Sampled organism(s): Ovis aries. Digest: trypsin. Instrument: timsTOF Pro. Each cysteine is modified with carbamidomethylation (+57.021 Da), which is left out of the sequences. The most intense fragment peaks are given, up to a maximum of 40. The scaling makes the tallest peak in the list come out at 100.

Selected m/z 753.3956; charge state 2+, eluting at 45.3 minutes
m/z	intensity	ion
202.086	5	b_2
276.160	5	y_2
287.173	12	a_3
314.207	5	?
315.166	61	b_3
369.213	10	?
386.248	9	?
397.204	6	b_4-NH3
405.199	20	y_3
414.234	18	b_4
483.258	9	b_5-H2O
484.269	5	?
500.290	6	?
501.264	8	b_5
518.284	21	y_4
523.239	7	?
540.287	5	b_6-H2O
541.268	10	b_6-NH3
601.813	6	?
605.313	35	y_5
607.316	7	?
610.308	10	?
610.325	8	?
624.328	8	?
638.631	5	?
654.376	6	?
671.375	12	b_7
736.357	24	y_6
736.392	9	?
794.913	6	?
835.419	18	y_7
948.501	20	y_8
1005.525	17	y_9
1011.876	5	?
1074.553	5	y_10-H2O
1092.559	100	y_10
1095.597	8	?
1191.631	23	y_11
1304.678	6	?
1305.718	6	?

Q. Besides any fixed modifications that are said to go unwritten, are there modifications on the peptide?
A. Negative.

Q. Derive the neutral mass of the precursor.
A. Neutral mass: 1504.777 Da; formula: (m/z − 1.00728) × 2.

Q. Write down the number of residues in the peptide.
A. 14 residues in total.

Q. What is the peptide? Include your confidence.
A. SNLVSGLVMSIEEK
Match confidence: 0.99

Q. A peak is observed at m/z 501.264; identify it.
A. m/z: 501.264 | Ion: b_5 | Description: the first 5 residues (SNLVS), charge 1+

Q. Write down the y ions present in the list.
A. y2, y3, y4, y5, y6, y7, y8, y9, y10 and y11.

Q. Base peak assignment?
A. Identity of m/z 1092.559: y_10 - the last 10 residues (SGLVMSIEEK), charge 1+.

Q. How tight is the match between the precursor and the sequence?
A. The theoretical m/z is 753.3976, which gives an error of -2.7 ppm.